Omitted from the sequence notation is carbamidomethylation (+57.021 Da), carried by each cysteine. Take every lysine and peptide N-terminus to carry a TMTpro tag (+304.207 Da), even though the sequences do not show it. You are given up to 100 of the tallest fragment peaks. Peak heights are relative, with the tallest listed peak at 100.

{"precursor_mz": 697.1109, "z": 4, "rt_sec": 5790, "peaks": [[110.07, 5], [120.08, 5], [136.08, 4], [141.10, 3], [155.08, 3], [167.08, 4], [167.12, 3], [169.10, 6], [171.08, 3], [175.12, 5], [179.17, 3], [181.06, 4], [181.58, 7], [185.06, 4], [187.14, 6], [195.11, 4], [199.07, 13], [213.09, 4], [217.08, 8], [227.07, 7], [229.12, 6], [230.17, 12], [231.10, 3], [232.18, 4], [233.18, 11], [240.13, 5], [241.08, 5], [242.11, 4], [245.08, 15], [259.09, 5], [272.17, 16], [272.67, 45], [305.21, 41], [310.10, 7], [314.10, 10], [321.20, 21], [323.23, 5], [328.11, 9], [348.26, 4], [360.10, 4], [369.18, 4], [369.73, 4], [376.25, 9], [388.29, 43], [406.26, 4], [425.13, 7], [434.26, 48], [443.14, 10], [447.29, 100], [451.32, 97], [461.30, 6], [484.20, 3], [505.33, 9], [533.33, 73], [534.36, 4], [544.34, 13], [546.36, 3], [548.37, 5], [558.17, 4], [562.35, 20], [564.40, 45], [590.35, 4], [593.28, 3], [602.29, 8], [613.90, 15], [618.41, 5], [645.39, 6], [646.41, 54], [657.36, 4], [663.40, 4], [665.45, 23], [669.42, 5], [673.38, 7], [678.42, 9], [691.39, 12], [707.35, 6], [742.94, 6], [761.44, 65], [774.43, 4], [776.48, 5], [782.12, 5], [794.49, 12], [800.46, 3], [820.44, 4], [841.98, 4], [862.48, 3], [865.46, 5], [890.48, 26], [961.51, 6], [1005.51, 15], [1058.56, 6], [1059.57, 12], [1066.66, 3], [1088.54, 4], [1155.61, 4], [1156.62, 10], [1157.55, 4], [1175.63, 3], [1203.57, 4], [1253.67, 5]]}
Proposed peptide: EVLDEDT[+79.9663]DEEKETLK
Assignment confidence: 99%
Modified residues: phosphorylation on T7
Elemental formula: C98[13C]21H197N20[15N]6O46P
Error: +0.2 ppm
Bonds covered: 14 of 14
Taxon: Homo sapiens
Measured neutral mass: 2784.414 Da
Order taken from the database: none
Annotation:
- y1, 451.32
- b2, 533.33
- b4, 761.44
- b3, 646.41
- b1, 434.26
- y2, 564.40
- intact tag, 305.21
- b5, 890.48
- y3, 665.45
- int EK, 562.35
- int DE, 245.08
- b6, 1005.51
- y5++, 613.90
- int EK-H2O, 544.34
- int EEK, 691.39
- y4, 794.49
- y6++, 678.42
- a2, 505.33
- int DE-CO, 217.08
- int DE-H2O, 227.07
- int EEK-H2O, 673.38
- y7++, 742.94
- int KET-H2O, 645.39
- int LD, 229.12
- y4-H2O, 776.48
- a3, 618.41
- int EE-H2O, 241.08
- int EE, 259.09
- y6-H2O++, 669.42
- a1, 406.26
- b7-H3PO4, 1088.54
- int ET-H2O, 213.09
- int EK-CO, 534.36
- int DED, 360.10
- y9-H3PO4++, 841.98
- b8-H3PO4, 1203.57
- int EEKE, 820.44
- int KET, 663.40
- int ET, 231.10
- a5, 862.48
- y8++, 800.46

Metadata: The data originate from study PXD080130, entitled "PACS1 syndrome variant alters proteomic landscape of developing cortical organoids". Sample from Homo sapiens. Conditions of this sample: material: cortical organoids. Protein digestion was performed with trypsin. The instrument in this experiment was Orbitrap Fusion Lumos; ions were fragmented by HCD.